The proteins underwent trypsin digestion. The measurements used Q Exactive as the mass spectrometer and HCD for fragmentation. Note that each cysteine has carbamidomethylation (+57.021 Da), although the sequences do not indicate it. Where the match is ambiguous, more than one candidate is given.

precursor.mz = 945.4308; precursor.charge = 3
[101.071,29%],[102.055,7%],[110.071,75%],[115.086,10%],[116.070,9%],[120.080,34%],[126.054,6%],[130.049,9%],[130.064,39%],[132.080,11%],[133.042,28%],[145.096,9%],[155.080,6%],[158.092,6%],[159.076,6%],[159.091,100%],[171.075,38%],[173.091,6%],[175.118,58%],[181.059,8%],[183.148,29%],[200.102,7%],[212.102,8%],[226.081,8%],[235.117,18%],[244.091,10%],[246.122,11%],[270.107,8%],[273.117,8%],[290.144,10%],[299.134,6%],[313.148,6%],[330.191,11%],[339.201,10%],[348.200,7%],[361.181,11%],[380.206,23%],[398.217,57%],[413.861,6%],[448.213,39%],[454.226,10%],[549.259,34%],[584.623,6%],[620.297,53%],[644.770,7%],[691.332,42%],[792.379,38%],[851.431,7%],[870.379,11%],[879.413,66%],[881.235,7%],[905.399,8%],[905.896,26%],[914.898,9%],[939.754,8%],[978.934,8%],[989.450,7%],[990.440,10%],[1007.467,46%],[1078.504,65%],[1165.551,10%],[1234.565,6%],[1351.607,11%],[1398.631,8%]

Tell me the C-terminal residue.
Arginine (R).

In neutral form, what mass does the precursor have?
(m/z − 1.00728) × 3 = 2833.271 Da.

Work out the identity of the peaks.
- 101.071: imm(Q)
- 102.055: imm(E)
- 110.071: imm(H)
- 120.080: imm(F)
- 133.042: imm(C(cam))
- 145.096: int TA-CO
- 155.080: int TA-H2O
- 158.092: y1-NH3
- 159.076: int AS
- 159.091: imm(W)
- 173.091: int TA
- 175.118: y1
- 200.102: int AQ
- 235.117: int HP
- 244.091: int QD
- 273.117: y2-NH3
- 290.144: y2
- 339.201: int PIQ
- 348.200: int IHP
- 361.181: y3
- 380.206: b3-H2O
- 398.217: b3
- 448.213: y4
- 454.226: int PIQD
- 549.259: y5
- 620.297: y6
- 691.332: y7
- 792.379: y8
- 851.431: b7
- 870.379: b15-NH3++
- 879.413: y9
- 905.399: b16-H2O++
- 905.896: b16-NH3++
- 939.754: parent-NH3+++
- 989.450: y10-H2O
- 990.440: y10-NH3
- 1007.467: y10
- 1078.504: y11
- 1165.551: b10
- 1351.607: y13

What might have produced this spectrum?
FIHPIQDQGECASSWAQSTAATSADR (confidence 99%)

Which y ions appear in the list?
y1, y2, y3, y4, y5, y6, y7, y8, y9, y10, y11 and y13.

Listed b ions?
b3, b7 and b10.

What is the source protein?
Papain family cysteine protease containing protein (A0A8L7T363), residues 199 to 224 (not unique: other genes encoding it, 1).

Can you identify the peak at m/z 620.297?
m/z: 620.297 | Ion: y6 | Description: the last 6 residues (ATSADR), charge 1+